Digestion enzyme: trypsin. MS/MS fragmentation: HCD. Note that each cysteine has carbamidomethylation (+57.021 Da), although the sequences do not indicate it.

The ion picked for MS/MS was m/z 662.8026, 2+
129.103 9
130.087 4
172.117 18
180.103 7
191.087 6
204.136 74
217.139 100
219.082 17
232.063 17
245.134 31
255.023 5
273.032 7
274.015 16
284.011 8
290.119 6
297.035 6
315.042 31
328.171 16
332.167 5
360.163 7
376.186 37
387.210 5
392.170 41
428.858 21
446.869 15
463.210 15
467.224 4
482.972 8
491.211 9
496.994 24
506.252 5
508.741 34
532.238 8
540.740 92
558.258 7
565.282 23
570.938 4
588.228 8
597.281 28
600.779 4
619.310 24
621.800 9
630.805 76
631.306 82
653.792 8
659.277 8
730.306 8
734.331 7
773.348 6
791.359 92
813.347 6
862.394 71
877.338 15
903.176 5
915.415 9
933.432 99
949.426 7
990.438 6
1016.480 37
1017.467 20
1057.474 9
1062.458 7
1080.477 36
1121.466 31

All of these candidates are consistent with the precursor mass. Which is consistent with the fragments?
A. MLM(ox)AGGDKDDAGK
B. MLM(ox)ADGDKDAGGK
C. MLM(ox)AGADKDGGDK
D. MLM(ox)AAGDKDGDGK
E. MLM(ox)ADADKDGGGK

D, MLM(ox)AAGDKDGDGK.

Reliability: firm
Identified fragments: y1-H2O at 129.103, y1-NH3 at 130.087, int. M(ox)A-CO at 191.087, y2 at 204.136, a2 at 217.139, int. M(ox)A at 219.082, b2 at 245.134, int. M(ox)AA at 290.119, b3-CH4SO at 328.171, int. LM(ox)A at 332.167, y4 at 376.186, b3 at 392.170, b4 at 463.210, y10²⁺ at 467.224, y5 at 491.211, y11-CH4SO²⁺ at 508.741, y11²⁺ at 540.740, y12-CH4SO²⁺ at 565.282, y12²⁺ at 597.281, y6 at 619.310, prec-CH4SO²⁺ at 630.805, prec-CH4SO²⁺ 13C at 631.306, prec-H2O²⁺ at 653.792, y7 at 734.331, y8-H2O at 773.348, y8 at 791.359, y9 at 862.394, y10-H2O at 915.415, y10 at 933.432, b9 at 949.426, b11-CH4SO at 1057.474, y11-H2O at 1062.458, y11 at 1080.477, b11 at 1121.466